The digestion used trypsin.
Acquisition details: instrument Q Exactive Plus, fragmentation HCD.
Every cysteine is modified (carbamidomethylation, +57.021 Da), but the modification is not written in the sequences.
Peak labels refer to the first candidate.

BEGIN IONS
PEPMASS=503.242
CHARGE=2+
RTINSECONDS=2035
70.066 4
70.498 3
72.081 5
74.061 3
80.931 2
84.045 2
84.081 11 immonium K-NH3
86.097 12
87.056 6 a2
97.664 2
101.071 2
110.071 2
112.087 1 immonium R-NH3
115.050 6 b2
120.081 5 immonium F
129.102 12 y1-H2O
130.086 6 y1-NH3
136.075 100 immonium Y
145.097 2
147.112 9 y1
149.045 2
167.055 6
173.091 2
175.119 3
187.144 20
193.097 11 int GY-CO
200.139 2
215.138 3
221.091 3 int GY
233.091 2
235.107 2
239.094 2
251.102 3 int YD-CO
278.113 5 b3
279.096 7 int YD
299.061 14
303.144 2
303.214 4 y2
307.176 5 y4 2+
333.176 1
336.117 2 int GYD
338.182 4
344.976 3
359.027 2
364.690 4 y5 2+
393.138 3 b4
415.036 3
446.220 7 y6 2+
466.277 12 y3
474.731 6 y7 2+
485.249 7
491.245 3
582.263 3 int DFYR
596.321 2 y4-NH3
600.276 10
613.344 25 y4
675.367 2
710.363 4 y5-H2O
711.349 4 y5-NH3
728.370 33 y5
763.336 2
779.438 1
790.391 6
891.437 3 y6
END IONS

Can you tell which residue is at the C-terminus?
Lysine, written K.

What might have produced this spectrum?
GGYDFYRK
Match probability: 0.99
Lower-ranked matches: -
Another precursor seems to contribute: TIDAIGTGEK (2+, m/z 502.77): 215.138 [b2]; 333.176 [y3]; 491.245 [y5]; 675.367 [y7]; 790.391 [y8]